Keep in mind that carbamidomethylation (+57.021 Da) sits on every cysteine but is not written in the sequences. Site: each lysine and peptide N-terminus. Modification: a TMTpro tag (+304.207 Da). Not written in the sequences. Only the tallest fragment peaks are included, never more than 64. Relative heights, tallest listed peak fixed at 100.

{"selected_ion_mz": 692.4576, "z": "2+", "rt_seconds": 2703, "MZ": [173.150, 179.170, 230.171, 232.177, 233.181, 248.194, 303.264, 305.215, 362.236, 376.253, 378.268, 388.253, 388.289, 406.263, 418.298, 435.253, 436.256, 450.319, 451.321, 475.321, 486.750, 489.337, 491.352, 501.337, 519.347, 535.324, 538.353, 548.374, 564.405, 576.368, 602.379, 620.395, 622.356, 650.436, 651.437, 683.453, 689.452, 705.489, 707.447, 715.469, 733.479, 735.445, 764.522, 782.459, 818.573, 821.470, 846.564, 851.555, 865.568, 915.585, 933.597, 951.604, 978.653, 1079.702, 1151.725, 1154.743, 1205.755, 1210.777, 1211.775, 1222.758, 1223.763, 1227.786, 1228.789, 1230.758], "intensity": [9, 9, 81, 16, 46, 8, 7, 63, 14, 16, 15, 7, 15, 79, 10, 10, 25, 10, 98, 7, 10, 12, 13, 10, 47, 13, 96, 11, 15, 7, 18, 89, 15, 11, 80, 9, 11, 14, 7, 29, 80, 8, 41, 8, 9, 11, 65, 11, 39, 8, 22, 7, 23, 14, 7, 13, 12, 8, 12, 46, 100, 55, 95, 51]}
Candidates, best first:
1. TLTLISK | 65%
2. TLTLLSK | 30%
The sequence fits with Ile and with Leu.
Neutral mass: 1382.901 Da
Fragment annotation, taking the likeliest candidate: 305.215 [whole tag], 378.268 [a1+], 406.263 [b1+], 451.321 [y1+], 491.352 [a2+], 501.337 [b2-H2O+], 519.347 [b2+], 538.353 [y2+], 602.379 [b3-H2O+], 620.395 [b3+], 651.437 [y3+], 683.453 [parent-H2O++], 705.489 [a4+], 715.469 [b4-H2O+], 733.479 [b4+], 764.522 [y4+], 818.573 [a5+], 846.564 [b5+], 865.568 [y5+], 915.585 [b6-H2O+], 933.597 [b6+], 978.653 [y6+]

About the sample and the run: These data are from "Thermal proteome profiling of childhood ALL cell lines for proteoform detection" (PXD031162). The sample material stems from Homo sapiens. The sample: material: cells; health: childhood B cell precursor acute lymphoblastic leukemia; extract: soluble protein after heat treatment; fraction: 56. The peptides come from proteins digested with trypsin. Mass spectrometer Q Exactive HF, fragmentation HCD.